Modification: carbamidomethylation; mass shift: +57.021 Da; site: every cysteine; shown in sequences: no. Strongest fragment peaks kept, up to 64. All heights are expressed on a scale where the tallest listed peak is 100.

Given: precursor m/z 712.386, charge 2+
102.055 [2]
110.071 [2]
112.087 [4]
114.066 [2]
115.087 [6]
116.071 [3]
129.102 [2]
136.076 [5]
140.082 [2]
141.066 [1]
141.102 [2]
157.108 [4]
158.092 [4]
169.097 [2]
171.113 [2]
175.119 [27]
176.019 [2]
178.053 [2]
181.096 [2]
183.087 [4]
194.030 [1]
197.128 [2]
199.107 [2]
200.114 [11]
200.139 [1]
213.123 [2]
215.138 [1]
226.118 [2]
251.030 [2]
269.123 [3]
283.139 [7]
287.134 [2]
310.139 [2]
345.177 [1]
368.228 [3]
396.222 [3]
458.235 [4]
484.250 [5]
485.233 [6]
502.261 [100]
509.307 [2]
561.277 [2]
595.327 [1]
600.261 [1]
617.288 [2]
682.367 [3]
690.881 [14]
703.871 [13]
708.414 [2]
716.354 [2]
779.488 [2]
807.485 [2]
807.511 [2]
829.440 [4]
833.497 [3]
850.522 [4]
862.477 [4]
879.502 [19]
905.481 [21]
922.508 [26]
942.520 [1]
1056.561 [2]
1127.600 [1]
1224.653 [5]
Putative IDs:
1. [Carbamyl]-RPANILVDPTER (probable, 90%)
Modified residues: carbamylation on the N-terminus | Elemental formula: C60H102N20O20 | Backbone bonds with an ion: 9 of 11 | Precursor neutral mass: 1422.757 Da | Stretches of unproven order: P9-E11
Assignments:
| m/z | ion |
|---|---|
| 102.06 | imm(E) |
| 112.09 | imm(R-NH3) |
| 141.10 | int. PA-CO |
| 157.11 | y1-H2O |
| 158.09 | y1-NH3 |
| 169.10 | int. PA |
| 171.11 | int. PT-CO |
| 175.12 | y1 |
| 181.10 | int. PT-H2O |
| 199.11 | int. PT |
| 200.11 | b1 |
| 283.14 | int. PAN |
| 287.13 | y2-NH3 |
| 396.22 | int. PANI |
| 484.25 | y4-H2O |
| 485.23 | y4-NH3 |
| 502.26 | y4 |
| 509.31 | int. PANIL |
| 595.33 | b5 |
| 600.26 | y5-NH3 |
| 617.29 | y5 |
| 703.87 | p-NH3 2+ |
| 708.41 | b6 |
| 716.35 | y6 |
| 779.49 | a7 |
| 807.49 | b7 |
| 829.44 | y7 |
| 905.48 | b8-NH3 |
| 922.51 | b8 |
| 942.52 | y8 |
| 1056.56 | y9 |
| 1127.60 | y10 |
| 1224.65 | y11 |

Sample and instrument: The analysed material came from Rattus norvegicus. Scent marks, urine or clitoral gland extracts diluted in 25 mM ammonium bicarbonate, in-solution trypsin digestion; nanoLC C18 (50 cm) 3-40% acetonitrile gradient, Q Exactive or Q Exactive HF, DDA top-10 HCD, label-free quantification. Recorded for this sample: method: nanoLC-MS/MS, data-dependent acquisition, label-free. The proteins were cleaved with trypsin.